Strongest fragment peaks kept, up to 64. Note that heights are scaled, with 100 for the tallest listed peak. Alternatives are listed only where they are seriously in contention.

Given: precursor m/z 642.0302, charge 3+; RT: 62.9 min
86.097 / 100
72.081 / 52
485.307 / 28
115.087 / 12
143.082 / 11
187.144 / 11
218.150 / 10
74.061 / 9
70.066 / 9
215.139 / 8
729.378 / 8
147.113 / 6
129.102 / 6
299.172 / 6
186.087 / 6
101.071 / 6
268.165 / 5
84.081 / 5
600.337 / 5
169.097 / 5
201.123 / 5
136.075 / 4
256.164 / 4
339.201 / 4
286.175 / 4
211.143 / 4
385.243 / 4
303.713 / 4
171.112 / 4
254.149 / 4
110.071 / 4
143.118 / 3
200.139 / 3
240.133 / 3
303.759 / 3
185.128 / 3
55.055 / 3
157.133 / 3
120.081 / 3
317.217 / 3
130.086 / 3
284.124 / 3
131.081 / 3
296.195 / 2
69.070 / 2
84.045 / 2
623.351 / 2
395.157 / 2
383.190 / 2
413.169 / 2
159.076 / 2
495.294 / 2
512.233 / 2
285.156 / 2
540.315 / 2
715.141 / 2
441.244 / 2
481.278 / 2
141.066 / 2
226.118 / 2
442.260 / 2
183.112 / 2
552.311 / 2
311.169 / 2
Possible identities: {"AALGQVTLAVGTIEDPAVAK": "99%"}
Formula: C85H146N22O28 | Calculated monoisotopic mass: 1923.0677 Da | Precursor error: +0.6 ppm | Matched intensity: 87% | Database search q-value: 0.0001 | Protein's organism: Fructobacillus tropaeoli | Order taken from the database: G4-Q5, T7-I13, P16-A17
Annotation: immonium P (70.07), immonium V (72.08), y1(2+) (74.06), immonium E-H2O (84.05), immonium K-NH3 (84.08), immonium L/I (86.10), immonium Q (101.07), a2 (115.09), y1-H2O (129.10), y1-NH3 (130.09), internal GT-CO (131.08), internal GT-H2O (141.07), b2 (143.08), internal LG-CO (143.12), y1 (147.11), internal AL-CO (157.13), internal GT (159.08), internal PA (169.10), internal LG (171.11), internal AL (185.13), internal GQ (186.09), internal TL-CO (187.14), y2-H2O (200.14), y2-NH3 (201.12), internal TL (215.14), y2 (218.15), b3 (256.16), internal PAV (268.17), internal DPA (284.12), internal GQV (285.16), internal TLA (286.18), internal LGQ (299.17), y3 (317.22), internal PAVA (339.20), internal DPAV (383.19), internal VTLA (385.24), internal EDPA (413.17), b5 (441.24), y5 (485.31), b6 (540.32), y6 (600.34), b7-H2O (623.35), y7 (729.38)

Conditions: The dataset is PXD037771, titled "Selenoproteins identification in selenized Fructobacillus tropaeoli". Organism(s): Fructobacillus tropaeoli. Conditions of this sample: strain: CRL 2034; material: cell-free extract; medium: MRSf; time: 24 h growth; extract: size-exclusion chromatography selenium peak fraction, trypsin digest. Digestion: trypsin. Instrument = Q Exactive HF; fragmentation = HCD.